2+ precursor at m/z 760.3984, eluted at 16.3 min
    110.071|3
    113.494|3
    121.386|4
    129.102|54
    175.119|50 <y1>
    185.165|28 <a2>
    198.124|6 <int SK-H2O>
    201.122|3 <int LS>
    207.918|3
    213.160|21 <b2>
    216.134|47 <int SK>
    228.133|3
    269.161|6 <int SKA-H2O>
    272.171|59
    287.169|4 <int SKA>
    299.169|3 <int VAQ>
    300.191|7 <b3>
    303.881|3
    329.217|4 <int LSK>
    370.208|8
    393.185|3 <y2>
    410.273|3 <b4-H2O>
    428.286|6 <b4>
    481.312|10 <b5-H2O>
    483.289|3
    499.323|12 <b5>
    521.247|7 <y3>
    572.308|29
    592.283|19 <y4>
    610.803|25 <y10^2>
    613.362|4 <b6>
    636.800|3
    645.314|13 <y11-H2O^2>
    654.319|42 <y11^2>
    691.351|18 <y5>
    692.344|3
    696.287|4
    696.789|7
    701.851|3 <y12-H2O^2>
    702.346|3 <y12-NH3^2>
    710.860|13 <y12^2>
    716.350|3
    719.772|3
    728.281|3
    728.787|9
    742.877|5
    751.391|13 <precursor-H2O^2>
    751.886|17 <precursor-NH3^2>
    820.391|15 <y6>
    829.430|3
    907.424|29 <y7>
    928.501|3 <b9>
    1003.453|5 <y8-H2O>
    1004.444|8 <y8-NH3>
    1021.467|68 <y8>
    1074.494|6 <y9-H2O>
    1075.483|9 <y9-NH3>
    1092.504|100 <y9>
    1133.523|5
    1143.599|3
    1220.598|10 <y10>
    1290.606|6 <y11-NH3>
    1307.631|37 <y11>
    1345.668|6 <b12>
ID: VLSKANSEVAQW[Dioxidation]R
Estimated confidence: 90%
Mods: dioxidation on W12; Precursor error: +2.1 ppm; Residues the ladder does not order: none

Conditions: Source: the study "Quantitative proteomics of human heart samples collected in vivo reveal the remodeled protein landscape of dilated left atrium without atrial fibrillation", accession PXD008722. This sample is of Homo sapiens origin. Experimental condition: material: right atrium biopsy; clinical group: mitral valve regurgitation; fraction: 9. Protein cleavage by trypsin. Instrument: Q Exactive (fragmentation by HCD).